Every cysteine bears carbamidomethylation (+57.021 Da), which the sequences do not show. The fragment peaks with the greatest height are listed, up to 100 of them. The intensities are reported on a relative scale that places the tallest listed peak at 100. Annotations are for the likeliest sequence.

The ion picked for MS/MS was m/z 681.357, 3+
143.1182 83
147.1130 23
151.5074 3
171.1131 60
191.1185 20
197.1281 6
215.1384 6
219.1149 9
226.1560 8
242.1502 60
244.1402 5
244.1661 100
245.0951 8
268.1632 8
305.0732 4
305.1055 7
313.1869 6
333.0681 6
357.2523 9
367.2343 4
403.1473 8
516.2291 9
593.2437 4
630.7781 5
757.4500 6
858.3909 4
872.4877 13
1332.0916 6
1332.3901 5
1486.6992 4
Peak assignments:
147.11  y1 +K
244.17  y2 +P
357.25  y3 +I
757.45  y7
171.11  b2 +GI
242.15  b3 +A
313.19  b4 +A
226.16  y2-18
143.12  a2
245.10  internal PM[Oxidation]
403.15  internal DTDA
Top candidate: GIAAPM[Oxidation]EKENIDTDAIIPK
Match confidence: probable, 90%
Modifications: oxidation on M6 | Elemental formula: C88H148N22O31S | Share of listed intensity explained: 74% | Observed mass: 2041.049 Da | Order taken from the database: G1-I2, P5-D12, T13-I16

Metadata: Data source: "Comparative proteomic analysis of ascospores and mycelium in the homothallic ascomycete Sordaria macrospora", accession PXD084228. The sample comes from Sordaria macrospora. The sample was digested using trypsin. Measured on Q Exactive HF (HCD).